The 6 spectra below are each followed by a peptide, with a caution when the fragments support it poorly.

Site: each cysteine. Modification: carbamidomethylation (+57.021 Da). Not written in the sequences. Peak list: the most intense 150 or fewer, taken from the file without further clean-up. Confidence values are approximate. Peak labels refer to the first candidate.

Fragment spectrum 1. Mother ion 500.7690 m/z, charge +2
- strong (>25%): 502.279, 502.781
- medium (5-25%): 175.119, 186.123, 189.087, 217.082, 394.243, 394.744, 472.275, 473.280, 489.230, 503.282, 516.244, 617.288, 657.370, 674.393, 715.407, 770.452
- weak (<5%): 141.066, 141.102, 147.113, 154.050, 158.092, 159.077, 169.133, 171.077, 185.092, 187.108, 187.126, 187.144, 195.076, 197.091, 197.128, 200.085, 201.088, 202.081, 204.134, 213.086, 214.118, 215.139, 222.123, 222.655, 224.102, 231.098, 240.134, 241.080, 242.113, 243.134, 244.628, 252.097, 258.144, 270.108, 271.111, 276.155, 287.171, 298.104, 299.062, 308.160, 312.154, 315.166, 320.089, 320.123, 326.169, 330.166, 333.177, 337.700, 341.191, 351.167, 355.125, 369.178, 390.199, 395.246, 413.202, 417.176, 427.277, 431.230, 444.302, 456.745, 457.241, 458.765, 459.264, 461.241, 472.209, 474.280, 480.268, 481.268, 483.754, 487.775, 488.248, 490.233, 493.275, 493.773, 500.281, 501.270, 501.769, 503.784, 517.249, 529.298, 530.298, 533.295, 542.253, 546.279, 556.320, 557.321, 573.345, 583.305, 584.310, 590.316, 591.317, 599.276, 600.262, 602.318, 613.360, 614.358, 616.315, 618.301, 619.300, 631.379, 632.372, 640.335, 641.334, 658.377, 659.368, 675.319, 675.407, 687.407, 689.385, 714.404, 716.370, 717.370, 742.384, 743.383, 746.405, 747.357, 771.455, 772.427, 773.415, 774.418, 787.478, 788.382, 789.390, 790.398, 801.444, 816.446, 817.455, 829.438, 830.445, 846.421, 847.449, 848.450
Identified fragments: none made
Rank 1: no peptide assigned

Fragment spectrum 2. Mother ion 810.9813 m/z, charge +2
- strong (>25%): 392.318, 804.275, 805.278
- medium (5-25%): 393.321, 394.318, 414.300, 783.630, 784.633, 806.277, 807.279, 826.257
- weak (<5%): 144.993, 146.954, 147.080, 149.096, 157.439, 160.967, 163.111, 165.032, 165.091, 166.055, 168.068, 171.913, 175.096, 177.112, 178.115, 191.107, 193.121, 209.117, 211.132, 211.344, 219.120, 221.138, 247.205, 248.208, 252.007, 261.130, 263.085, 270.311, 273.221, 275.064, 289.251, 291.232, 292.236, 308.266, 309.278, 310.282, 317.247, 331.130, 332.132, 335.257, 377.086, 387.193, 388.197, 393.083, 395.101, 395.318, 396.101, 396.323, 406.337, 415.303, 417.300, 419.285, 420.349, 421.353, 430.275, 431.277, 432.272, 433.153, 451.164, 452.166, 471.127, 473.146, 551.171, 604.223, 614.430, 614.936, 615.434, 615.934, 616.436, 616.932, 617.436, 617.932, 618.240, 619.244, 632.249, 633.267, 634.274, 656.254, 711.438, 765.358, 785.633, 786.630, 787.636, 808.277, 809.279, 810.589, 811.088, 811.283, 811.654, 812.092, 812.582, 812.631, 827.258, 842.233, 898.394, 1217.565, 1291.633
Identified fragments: none made
Rank 1: unassigned

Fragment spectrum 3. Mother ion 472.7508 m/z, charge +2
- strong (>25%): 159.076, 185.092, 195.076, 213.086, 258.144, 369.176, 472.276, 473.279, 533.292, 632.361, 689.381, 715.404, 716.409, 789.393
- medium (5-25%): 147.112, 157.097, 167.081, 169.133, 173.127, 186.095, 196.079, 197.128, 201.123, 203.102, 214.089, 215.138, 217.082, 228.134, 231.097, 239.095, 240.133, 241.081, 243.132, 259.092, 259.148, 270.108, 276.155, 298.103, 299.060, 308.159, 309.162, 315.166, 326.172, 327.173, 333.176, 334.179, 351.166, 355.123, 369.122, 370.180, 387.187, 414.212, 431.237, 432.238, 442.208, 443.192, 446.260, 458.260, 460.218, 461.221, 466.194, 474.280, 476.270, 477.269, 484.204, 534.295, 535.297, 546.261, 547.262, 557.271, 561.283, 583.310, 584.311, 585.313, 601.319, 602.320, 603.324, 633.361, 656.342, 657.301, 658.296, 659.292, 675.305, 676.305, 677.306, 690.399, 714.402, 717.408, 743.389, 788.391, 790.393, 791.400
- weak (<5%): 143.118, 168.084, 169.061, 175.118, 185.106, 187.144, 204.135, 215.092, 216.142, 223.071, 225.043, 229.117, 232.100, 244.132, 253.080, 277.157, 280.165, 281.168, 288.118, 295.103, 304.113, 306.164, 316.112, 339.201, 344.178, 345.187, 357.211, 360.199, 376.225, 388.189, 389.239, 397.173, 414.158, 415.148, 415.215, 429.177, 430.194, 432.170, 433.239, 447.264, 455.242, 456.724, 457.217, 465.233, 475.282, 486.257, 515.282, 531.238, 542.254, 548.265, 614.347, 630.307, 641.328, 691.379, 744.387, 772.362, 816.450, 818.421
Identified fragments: none made
Rank 1: no confident match

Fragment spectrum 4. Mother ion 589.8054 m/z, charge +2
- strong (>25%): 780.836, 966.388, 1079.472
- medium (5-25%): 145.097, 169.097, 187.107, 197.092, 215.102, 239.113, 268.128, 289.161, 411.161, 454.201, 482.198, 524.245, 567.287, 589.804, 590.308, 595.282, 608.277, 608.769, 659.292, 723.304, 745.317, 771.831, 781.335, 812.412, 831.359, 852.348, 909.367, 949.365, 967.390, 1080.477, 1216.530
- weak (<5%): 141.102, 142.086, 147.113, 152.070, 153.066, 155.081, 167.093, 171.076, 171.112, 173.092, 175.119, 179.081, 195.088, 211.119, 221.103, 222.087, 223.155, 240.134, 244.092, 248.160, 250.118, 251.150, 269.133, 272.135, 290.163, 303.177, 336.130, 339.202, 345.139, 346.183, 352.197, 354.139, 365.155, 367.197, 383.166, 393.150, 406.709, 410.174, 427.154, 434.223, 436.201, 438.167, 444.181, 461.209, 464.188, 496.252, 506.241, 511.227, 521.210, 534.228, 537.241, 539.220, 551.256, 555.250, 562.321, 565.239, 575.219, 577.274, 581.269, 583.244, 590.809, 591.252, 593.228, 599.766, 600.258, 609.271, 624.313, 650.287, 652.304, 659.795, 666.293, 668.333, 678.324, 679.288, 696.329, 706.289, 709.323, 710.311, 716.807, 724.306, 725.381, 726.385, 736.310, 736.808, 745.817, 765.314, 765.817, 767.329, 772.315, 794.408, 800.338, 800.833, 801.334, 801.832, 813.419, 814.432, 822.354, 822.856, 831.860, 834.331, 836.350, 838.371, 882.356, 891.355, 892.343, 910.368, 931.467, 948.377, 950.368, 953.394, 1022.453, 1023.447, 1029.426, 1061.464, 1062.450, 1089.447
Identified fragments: none made
Rank 1: no reliable match

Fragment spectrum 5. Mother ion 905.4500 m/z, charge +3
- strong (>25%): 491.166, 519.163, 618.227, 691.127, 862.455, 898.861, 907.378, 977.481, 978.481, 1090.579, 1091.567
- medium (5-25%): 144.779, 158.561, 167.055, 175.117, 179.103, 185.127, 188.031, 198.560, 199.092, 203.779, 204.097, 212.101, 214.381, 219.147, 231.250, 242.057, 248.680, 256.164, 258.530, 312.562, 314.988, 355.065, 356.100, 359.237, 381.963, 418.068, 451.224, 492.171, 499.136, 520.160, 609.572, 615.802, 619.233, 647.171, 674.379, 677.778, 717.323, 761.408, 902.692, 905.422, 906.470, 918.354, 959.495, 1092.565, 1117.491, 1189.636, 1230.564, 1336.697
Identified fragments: none made
Rank 1: unidentified

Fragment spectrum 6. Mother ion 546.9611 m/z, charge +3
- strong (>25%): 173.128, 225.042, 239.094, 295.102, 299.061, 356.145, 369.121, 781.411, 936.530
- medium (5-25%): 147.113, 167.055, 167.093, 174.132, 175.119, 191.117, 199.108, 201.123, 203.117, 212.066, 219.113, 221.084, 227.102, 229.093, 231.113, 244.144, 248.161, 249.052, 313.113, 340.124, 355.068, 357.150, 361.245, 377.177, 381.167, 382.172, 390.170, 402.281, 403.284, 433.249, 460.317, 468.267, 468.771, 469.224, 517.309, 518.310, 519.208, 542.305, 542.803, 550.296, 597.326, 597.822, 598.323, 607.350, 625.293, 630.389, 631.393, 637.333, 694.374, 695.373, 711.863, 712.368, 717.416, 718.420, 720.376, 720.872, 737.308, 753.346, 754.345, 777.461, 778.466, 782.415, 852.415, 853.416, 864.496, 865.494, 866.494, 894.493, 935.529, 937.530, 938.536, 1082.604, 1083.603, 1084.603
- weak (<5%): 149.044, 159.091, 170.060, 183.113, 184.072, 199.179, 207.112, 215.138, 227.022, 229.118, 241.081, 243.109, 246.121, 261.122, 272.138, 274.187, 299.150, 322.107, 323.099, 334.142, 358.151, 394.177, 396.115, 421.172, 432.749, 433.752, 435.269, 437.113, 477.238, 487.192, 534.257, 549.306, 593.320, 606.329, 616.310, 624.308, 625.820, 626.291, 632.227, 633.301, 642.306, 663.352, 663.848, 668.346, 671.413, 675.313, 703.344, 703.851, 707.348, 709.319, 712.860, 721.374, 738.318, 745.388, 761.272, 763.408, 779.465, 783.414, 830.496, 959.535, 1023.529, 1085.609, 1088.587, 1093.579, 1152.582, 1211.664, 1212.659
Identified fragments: none made
Rank 1: no confident match

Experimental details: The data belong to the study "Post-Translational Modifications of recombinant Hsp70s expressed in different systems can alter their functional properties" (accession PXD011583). The study examines post-translational modifications (phosphorylation, ubiquitination, acetylation) of recombinant Hsp70 proteins produced in different expression systems, and whether these modifications alter their functional properties. Purified proteins were separated by SDS-PAGE and gel sections were analysed by LC-MS/MS with an inclusion list of predicted modified peptides. The experiment used Q Exactive as its mass spectrometer.